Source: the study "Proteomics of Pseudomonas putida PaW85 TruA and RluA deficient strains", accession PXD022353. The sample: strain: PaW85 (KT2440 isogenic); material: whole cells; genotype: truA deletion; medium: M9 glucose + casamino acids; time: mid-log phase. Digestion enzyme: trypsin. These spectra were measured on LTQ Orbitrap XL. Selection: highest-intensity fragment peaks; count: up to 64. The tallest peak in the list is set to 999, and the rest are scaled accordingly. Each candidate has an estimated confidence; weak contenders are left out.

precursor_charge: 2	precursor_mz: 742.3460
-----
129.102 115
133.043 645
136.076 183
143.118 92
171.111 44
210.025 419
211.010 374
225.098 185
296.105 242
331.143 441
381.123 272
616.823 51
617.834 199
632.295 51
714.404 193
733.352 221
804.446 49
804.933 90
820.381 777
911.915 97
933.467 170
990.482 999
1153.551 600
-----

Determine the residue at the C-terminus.
Arginine, written R.

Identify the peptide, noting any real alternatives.
1. VAC[Carbamidomethyl]YGLSTEEQAR (almost certain, 99%)

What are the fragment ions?
632.295 = y5; 733.352 = y6; 820.381 = y7; 933.467 = y8; 990.482 = y9; 1153.551 = y10; 171.111 = b2; 331.143 = b3; 143.118 = a2; 381.123 = internal C[Carbamidomethyl]YG; 133.043 = imm C(cam); 136.076 = imm Y

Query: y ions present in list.
y5, y6, y7, y8, y9 and y10.

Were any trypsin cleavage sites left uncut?
No, none.

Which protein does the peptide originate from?
histidine kinase (PP_3761, Q88GG3), residues 288 to 300.

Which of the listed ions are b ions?
b2 and b3.